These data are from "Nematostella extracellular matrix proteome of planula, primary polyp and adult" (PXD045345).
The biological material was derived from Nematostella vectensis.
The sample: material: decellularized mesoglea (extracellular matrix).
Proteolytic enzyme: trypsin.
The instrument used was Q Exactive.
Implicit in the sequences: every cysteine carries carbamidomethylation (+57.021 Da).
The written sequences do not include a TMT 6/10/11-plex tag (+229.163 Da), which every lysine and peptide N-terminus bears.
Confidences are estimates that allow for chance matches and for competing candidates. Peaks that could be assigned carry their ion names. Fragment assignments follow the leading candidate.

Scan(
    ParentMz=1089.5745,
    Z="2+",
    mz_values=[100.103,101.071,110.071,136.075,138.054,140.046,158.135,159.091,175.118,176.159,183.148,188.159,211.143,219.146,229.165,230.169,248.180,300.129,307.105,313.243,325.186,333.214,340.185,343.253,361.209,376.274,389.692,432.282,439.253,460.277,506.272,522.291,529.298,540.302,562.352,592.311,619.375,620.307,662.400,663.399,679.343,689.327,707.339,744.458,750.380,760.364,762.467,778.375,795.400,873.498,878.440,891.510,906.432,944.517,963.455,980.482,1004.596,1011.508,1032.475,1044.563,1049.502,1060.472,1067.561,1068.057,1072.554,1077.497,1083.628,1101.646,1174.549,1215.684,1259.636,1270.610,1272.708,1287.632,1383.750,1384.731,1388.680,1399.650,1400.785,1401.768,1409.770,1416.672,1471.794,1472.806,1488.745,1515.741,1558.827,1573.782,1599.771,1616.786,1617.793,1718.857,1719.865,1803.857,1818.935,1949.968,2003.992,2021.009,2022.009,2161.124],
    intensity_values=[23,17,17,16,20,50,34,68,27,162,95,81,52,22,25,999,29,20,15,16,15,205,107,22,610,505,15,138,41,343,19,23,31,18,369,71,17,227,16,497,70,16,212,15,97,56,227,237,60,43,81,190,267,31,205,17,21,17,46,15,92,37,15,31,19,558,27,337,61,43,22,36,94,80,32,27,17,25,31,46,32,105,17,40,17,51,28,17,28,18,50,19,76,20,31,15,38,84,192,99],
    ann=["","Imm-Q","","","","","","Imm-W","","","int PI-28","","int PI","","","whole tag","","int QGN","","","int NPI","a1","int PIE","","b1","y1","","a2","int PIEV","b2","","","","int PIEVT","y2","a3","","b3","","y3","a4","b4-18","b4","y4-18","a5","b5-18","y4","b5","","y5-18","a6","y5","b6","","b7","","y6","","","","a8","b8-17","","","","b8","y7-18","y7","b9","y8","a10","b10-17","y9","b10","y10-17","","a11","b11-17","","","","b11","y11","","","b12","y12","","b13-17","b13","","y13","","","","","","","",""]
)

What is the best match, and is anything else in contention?
1. MVCSAQGNPIEVTWK | 0.99

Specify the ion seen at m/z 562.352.
Ion y2 is the peak at m/z 562.352: the last 2 residues (WK), charge 1+.

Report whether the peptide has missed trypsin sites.
There are none.

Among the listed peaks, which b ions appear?
b1, b2, b3, b4, b5, b6, b7, b8, b9, b10, b11, b12 and b13.

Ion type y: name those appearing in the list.
y1, y2, y3, y4, y5, y6, y7, y8, y9, y11, y12 and y13.